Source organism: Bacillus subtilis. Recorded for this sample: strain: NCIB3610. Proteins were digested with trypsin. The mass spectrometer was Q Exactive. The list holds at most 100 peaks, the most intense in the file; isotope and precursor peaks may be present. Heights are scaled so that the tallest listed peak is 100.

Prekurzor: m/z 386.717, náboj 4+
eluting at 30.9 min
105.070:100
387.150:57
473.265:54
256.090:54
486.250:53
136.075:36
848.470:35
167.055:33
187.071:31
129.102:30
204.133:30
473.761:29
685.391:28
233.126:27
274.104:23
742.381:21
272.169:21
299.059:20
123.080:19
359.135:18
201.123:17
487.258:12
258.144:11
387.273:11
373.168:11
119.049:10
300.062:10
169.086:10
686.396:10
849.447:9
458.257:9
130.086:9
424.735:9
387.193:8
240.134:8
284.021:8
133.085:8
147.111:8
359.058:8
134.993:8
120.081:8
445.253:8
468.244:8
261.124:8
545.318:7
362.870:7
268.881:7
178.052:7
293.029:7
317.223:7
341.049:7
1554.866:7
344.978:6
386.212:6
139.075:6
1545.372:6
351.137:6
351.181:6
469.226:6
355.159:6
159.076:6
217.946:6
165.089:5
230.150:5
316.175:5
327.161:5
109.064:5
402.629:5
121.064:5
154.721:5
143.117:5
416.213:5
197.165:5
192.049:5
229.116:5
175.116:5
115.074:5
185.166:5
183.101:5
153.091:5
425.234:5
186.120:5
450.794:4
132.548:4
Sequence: KEDILPYLRPDGK [very strong]
PTMs: none
Molecular formula: C70H114N18O21
Explained intensity: 35%
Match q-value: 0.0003
From protein: S-adenosylmethionine synthase (metK, P54419)
Residues: 167-179
Precursor neutral mass: 1542.839 Da
Order not shown by the fragments: K1-E2, L8-R9, P10-D11
Peaks accounted for: 147.111: y1+, 204.133: y2+, 416.213: y4+, 685.391: y6+, 848.470: y7+, 424.735: y7++, 473.265: y8++, 258.144: b2+, 373.168: b3+, 486.250: b4+, 129.102: y1-H2O+, 130.086: y1-NH3+, 240.134: b2-H2O+, 121.064: b2-NH3++, 355.159: b3-H2O+, 468.244: b4-H2O+, 469.226: b4-NH3+, 230.150: a2+, 458.257: a4+, 742.381: int PYLRPD, 136.075: Imm-Y, 425.234: y7++ M+1, 487.258: b4+ M+1, 686.396: y6+ M+1